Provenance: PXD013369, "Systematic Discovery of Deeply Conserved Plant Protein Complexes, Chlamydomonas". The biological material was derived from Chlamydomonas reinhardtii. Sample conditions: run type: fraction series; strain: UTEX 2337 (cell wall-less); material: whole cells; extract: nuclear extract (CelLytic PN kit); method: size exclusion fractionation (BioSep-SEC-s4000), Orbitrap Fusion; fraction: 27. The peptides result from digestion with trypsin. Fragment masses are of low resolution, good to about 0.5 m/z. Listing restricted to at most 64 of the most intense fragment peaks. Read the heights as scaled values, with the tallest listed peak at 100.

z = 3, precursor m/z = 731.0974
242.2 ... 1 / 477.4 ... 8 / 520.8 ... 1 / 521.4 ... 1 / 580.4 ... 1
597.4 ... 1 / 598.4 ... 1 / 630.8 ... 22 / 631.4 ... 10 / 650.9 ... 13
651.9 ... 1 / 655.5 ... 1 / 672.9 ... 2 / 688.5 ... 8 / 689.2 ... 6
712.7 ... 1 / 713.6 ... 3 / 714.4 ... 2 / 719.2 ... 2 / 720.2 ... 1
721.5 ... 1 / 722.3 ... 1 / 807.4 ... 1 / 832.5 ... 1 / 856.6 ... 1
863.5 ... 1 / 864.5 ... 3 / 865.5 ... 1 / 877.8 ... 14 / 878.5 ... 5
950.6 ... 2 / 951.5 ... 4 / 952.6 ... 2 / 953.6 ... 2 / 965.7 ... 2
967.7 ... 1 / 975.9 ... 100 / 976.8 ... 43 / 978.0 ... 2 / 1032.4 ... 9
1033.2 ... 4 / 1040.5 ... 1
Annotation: {"477.4": "y8²⁺", "631.4": "y5", "650.9": "y17³⁺", "688.5": "y18³⁺", "877.8": "y15²⁺", "953.6": "y8", "975.9": "y17²⁺", "1032.4": "y18²⁺"}
Top candidate: KIPVPVRDFVSPPQMIVIR
P(correct): 90%
Mods: none | Molecular formula: C102H171N27O24S | Backbone bonds with an ion: 5 of 18 | Species: Chlamydomonas reinhardtii | Precursor neutral mass: 2190.270 Da | Residues the ladder does not order: P3-V4, P5-S11, P12-Q14, M15-R19